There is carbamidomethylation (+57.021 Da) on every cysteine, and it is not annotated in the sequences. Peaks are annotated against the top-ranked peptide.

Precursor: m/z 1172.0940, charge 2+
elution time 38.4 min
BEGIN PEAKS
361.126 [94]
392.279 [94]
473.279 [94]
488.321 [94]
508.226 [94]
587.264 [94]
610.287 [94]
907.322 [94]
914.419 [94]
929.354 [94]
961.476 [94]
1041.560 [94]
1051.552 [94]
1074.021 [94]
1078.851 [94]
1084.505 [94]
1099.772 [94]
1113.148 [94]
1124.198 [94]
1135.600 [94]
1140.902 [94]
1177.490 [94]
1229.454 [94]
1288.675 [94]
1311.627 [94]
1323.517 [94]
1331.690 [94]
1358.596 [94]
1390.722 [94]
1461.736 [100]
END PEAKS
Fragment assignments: y4 (473.279), y12 (1390.722), y13 +A (1461.736), b11 (1084.505)
Potential peptides:
1. NSQPDLGLGAMFSDPNLIANLR, probability 60%

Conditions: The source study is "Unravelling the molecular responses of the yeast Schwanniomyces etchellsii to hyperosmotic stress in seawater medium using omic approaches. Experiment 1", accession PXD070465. Sample conditions: organism: Schwanniomyces etchellsii; strain: CECT 11406; material: yeast cells. The sample was digested using trypsin. The spectra were recorded on TripleTOF 6600+.